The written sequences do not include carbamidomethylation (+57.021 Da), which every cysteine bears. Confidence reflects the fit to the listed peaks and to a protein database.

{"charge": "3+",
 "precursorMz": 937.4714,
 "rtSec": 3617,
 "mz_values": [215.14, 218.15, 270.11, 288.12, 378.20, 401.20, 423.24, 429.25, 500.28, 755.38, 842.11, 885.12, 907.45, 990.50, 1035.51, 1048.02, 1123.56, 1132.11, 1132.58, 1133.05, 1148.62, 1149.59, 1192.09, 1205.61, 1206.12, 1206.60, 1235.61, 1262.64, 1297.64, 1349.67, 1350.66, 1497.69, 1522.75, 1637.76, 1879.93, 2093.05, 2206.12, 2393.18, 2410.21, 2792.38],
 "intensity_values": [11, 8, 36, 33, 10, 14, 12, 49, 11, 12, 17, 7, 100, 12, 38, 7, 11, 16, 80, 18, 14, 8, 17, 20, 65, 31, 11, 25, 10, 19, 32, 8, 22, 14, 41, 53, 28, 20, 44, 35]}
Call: GTELFGLNVNKDSSITYREWAPNAK [probable]
PTMs: none
Matched intensity: 41%
Bond coverage: 11 of 24
Organism: Sordaria macrospora
Order not shown by the fragments: G1-E3, F5-G6, N8-V9, N10-K11, S13-I15, T16-W20, P22-N23, A24-K25
Peak annotations: 2093.05: y18 | 429.25: y4 | 2410.21: y21 | 1879.93: y16 | 270.11: b3-H2O | 288.12: b3 | 2206.12: y19 | 1522.75: y13 | 2393.18: y21-NH3 | 1205.61: y21²⁺ | 1637.76: y14 | 401.20: b4 | 1235.61: y10 | 1123.56: y20-NH3²⁺ | 500.28: y5 | 218.15: y2
Another precursor seems to contribute: TLYM(ox)SGGIQPCNITFR (2+, m/z 937.45): 215.14: b2 | 378.20: b3 | 423.24: y3 | 907.45: y7 | 1349.67: y12

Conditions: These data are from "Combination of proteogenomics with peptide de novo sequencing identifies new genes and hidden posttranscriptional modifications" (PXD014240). Sample: Sordaria macrospora. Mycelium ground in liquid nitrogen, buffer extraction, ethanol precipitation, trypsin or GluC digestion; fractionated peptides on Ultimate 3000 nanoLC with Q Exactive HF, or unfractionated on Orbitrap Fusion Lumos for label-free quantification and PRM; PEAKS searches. Experimental condition: strain: R19027 (wild type); genotype: wild type; genome: PRJNA391581; material: mycelium; time: 7 days; medium: BMM liquid medium; method: trypsin digestion, pH 8. Peptides were generated by digestion with trypsin.